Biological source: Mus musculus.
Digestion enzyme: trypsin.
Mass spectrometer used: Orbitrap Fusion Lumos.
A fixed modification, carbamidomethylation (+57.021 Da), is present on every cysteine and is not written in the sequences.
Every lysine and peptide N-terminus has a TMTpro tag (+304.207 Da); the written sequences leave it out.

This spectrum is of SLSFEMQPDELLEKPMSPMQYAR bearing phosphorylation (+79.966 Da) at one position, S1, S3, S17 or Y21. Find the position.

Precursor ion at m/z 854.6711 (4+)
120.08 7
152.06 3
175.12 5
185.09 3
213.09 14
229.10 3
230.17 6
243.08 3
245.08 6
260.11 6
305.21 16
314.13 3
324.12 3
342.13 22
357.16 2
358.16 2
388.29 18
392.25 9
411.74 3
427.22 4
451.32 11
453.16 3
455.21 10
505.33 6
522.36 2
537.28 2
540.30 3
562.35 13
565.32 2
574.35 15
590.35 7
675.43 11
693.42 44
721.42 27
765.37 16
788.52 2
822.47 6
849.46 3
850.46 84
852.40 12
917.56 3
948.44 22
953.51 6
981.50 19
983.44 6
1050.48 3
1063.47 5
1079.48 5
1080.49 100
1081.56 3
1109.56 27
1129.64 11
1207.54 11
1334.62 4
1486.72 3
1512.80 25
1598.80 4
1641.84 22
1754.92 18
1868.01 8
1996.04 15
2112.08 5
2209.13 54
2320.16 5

On the basis of b1 at 392.25 and b2 at 505.33, the site that fits is S3, not S1. Localization to S3 is in line with y9 at 1080.49, y10 at 1512.80 and y16 at 2209.13; localization to S17 is not. S3 fits y9 at 1080.49, y10 at 1512.80 and y16 at 2209.13; the alternative, Y21, fails to. The modified site is S3, giving SLS(ph)FEMQPDELLEKPMSPMQYAR.

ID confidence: secure
Ions assigned: 120.08 is F immonium, 175.12 is y1, 185.09 is int. SP, 213.09 is int. PD, 229.10 is int. PM, 245.08 is int. DE, 260.11 is int. MQ, 305.21 is tag ion, 324.12 is int. PDE-H2O, 342.13 is int. PDE, 357.16 is int. MQP, 358.16 is int. DEL, 392.25 is b1, 455.21 is int. PDEL, 505.33 is b2, 537.28 is y4, 562.35 is int. EK, 574.35 is b3-H3PO4, 675.43 is int. LEK, 721.42 is b4-H3PO4, 765.37 is y6, 788.52 is int. LLEK, 850.46 is b5-H3PO4, 852.40 is y7, 948.44 is b5, 981.50 is b6-H3PO4, 983.44 is y8, 1063.47 is y9-NH3, 1079.48 is b6, 1080.49 is y9, 1109.56 is b7-H3PO4, 1207.54 is b7, 1512.80 is y10, 1641.84 is y11, 1754.92 is y12, 1868.01 is y13, 2112.08 is y15, 2209.13 is y16, 2320.16 is y17-NH3